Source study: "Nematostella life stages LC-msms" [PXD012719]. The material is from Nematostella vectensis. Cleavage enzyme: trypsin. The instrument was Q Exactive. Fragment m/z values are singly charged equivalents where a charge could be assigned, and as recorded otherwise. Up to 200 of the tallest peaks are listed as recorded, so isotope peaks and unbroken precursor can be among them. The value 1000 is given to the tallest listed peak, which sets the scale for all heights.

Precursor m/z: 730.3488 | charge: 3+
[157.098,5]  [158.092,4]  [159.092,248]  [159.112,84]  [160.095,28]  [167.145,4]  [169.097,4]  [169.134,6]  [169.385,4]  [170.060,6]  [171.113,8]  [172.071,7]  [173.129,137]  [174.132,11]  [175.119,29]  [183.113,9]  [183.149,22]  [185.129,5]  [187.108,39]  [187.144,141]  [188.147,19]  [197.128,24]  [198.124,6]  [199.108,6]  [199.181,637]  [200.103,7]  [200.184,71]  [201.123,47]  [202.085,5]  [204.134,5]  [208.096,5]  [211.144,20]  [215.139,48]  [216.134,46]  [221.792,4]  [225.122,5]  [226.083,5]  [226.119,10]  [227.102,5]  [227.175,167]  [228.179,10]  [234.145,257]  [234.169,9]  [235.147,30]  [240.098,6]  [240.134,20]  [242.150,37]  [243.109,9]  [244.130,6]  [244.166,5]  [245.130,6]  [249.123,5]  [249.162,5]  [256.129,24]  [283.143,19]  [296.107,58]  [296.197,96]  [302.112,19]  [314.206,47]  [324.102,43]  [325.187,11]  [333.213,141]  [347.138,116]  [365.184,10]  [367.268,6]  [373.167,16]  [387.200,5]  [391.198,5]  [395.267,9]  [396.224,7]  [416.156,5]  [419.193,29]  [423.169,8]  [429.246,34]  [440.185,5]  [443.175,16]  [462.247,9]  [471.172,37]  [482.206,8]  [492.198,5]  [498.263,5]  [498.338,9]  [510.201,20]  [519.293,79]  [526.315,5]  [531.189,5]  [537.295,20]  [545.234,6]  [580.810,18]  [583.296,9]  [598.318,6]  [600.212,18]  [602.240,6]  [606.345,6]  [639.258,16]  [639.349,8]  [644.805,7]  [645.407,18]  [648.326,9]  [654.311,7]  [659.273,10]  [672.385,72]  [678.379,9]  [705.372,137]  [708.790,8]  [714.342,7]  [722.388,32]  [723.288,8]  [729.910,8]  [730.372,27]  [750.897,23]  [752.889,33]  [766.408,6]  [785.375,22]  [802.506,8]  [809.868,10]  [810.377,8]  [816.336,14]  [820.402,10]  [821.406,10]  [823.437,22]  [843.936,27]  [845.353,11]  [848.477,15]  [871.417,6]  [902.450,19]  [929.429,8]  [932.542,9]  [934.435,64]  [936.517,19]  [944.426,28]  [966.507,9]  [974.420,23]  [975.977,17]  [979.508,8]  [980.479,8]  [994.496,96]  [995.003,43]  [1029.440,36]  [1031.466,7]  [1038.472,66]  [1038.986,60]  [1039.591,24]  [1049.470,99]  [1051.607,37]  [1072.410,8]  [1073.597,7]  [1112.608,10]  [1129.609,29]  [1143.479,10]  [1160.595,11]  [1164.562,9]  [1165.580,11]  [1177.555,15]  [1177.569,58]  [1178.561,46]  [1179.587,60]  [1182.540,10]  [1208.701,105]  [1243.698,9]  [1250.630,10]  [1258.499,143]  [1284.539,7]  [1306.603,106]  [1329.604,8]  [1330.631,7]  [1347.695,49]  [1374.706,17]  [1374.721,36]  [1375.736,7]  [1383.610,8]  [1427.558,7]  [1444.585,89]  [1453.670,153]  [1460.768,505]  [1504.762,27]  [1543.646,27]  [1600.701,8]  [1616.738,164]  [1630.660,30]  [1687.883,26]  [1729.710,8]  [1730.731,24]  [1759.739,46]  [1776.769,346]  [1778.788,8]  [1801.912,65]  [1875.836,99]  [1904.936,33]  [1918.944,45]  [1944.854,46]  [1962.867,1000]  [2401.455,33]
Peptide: LISVC(+57.02)YFEKDNDWWVSK (confidence 99%)
Chemical formula: C102H145N23O29S
Matched intensity: 60%
Backbone bonds with an ion: 15 of 16
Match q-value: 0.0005
Protein match: Actin-related protein 2/3 complex subunit (NEMVEDRAFT_v1g236117, A7SZA7)
Taxon: Nematostella vectensis
Observed mass: 2188.025 Da
Order not fixed by the main ion series: S16-K17
Matched peaks:
y2+ 234.145
y3+ 333.213
y4+ 519.293
y5+ 705.372
y6+ 820.402
y7+ 934.435
y8+ 1049.470
y9+ 1177.569
y10+ 1306.603
y11+ 1453.670
y12+ 1616.738
y13+ 1776.769
y14+ 1875.836
y15+ 1962.867
y16++ 1038.472
b2+ 227.175
b3+ 314.206
y2-H2O+ 216.134
y8-H2O+ 1031.466
y10-H2O++ 644.805
y13-NH3+ 1759.739
y15-H2O+ 1944.854
b3-H2O+ 296.197
b4-H2O+ 395.267
a2+ 199.181
SV-CO internal 159.112
SV-H2O internal 169.097
IS-CO internal 173.129
IS-H2O internal 183.113
SV internal 187.108
IS internal 201.123
KD internal 244.130
C(+57.02)Y-CO internal 296.107
DW internal 302.112
C(+57.02)Y internal 324.102
SVC(+57.02) internal 347.138
WW internal 373.167
NDW internal 416.156
VC(+57.02)Y internal 423.169
YFE internal 440.185
C(+57.02)YF internal 471.172
SVC(+57.02)Y internal 510.201
C(+57.02)YFE internal 600.212
Imm-W 159.092
Imm-W isotope 160.095
IS-CO internal isotope 174.132
a2+ isotope 200.184
b2+ isotope 228.179
y2+ isotope 235.147
y6+ isotope 821.406